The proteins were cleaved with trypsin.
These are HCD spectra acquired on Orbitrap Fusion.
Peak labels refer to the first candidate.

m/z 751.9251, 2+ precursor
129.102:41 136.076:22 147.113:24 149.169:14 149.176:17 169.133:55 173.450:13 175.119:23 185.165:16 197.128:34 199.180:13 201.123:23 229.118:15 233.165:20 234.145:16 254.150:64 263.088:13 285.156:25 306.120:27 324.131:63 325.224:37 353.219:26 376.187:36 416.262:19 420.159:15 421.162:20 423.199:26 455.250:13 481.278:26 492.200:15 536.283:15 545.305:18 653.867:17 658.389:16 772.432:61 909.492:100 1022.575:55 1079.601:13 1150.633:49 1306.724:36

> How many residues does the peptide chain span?
13 residues.

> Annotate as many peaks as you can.
175.12 (y1) | 416.26 (y3) | 545.31 (y4) | 658.39 (y5) | 772.43 (y6) | 909.49 (y7) | 455.25 (y7^2+) | 1022.58 (y8) | 1150.63 (y9) | 1306.72 (y11) | 653.87 (y11^2+) | 197.13 (b2) | 254.15 (b3) | 353.22 (b4) | 481.28 (b5) | 169.13 (a2) | 325.22 (a4) | 285.16 (int GVQ)

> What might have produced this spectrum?
- PVGVQIHNIELQR (99%)

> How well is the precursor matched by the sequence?
Taking 751.9255 as the calculated m/z, the error equals -0.6 ppm.

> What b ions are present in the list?
b2, b3, b4 and b5.